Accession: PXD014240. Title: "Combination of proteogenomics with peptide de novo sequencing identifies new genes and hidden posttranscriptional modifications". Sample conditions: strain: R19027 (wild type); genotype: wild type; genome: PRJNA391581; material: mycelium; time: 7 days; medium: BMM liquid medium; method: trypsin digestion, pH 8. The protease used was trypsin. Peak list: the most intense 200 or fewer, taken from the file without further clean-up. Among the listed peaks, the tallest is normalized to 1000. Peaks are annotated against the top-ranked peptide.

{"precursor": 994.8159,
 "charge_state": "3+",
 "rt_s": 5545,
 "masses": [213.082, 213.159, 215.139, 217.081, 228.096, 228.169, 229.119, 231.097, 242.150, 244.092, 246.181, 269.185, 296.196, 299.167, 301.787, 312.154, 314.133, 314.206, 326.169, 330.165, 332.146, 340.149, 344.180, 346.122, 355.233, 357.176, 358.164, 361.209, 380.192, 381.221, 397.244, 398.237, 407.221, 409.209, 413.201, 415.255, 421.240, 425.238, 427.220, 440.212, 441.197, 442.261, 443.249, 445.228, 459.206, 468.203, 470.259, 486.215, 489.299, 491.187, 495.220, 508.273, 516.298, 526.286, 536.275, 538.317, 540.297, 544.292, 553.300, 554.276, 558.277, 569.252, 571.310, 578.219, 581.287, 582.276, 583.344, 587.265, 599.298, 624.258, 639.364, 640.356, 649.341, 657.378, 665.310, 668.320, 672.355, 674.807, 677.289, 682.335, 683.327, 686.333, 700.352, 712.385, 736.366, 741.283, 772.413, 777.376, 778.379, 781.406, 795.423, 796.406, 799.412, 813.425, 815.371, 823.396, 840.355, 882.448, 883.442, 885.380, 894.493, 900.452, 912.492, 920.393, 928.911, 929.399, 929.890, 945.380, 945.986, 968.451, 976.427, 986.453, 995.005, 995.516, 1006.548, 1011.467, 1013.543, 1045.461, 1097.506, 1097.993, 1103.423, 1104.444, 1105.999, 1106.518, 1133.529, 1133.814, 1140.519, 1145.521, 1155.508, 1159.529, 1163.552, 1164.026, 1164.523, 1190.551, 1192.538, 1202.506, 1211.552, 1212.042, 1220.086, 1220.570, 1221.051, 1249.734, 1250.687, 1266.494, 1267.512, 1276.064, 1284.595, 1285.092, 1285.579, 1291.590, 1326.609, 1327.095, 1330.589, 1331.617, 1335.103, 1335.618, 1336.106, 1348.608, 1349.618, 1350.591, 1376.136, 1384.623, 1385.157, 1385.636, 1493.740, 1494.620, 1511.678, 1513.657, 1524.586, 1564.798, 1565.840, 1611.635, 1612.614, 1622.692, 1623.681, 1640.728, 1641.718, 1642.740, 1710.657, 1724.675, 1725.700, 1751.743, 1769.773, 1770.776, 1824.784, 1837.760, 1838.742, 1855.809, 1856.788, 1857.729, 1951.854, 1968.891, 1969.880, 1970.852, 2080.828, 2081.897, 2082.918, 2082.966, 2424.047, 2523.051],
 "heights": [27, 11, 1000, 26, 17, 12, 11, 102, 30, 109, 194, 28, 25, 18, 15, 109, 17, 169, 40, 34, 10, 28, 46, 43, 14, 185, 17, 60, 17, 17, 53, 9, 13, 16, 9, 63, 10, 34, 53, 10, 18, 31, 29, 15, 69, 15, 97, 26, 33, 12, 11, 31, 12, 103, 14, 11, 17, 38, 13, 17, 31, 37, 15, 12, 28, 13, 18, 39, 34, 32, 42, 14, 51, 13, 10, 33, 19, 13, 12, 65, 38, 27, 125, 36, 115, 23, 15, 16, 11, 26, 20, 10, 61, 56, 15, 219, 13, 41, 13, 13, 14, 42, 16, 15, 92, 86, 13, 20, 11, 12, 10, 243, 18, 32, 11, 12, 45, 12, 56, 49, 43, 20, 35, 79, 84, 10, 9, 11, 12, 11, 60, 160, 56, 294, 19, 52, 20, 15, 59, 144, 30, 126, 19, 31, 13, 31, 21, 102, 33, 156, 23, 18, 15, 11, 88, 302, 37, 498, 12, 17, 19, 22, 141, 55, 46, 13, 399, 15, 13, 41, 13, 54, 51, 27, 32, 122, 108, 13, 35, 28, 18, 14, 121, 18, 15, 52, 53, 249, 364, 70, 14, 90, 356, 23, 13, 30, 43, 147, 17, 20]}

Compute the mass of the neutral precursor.
2981.426 Da, from (m/z − 1.00728) × 3.

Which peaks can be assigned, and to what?
int(LV) at 213.159; b2 at 215.139; int(SE) at 217.081; y2-H2O at 228.169; int(LD) at 229.119; int(TE) at 231.097; int(QL) at 242.150; int(DQ) at 244.092; y2 at 246.181; b3-H2O at 296.196; int(VTE-H2O) at 312.154; b3 at 314.206; int(VTE) at 330.165; y3-NH3 at 344.180; int(SEE) at 346.122; int(QLI) at 355.233; int(LDQ) at 357.176; y3 at 361.209; b4-H2O at 397.244; b4 at 415.255; int(LVTE) at 443.249; int(TELD) at 459.206; int(LDQL) at 470.259; int(ELDQ) at 486.215; y4 at 489.299; int(SC[Carbamidomethyl]KD) at 491.187; a5 at 516.298; b5-H2O at 526.286; b5 at 544.292; y10-NH3++ at 587.265; b6-H2O at 639.364; y5 at 649.341; b6 at 657.378; y12++ at 674.807; y6 at 736.366; b7 at 772.413; y7 at 823.396; b8-H2O at 882.448; y15++ at 885.380; b8 at 900.452; y16-NH3++ at 920.393; y16++ at 928.911; y8-H2O at 968.451; y17-H2O++ at 976.427; y8 at 986.453; b9 at 1013.543; y19-NH3++ at 1097.506; y19++ at 1105.999; y9 at 1133.529; y20++ at 1163.552; y10 at 1190.551; y21-NH3++ at 1211.552; y21++ at 1220.086; y22-NH3++ at 1276.064; y22++ at 1284.595; y11 at 1291.590; y23-NH3++ at 1326.609; y12-H2O at 1330.589; y23++ at 1335.103; y12 at 1348.608; y12 M+1 at 1349.618; y24-NH3++ at 1376.136; y24++ at 1384.623; y13 at 1511.678; y14-H2O at 1622.692; y14-NH3 at 1623.681; y14 at 1640.728; y14 M+1 at 1641.718; y15-H2O at 1751.743; y15 at 1769.773; y15 M+1 at 1770.776; y16 at 1856.788; y17-H2O at 1951.854; y17 at 1969.880; y18 at 2082.966

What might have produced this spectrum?
TLVTELDQLISEEYGTGFYSSC[Carbamidomethyl]KDVK (firm)

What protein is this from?
SSD domain-containing protein (SMACR_00676, A0A8S8ZV52), residues 144 to 169.

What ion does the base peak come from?
You are looking at b2 at m/z 215.139, which corresponds to the first 2 residues (TL), charge 1+.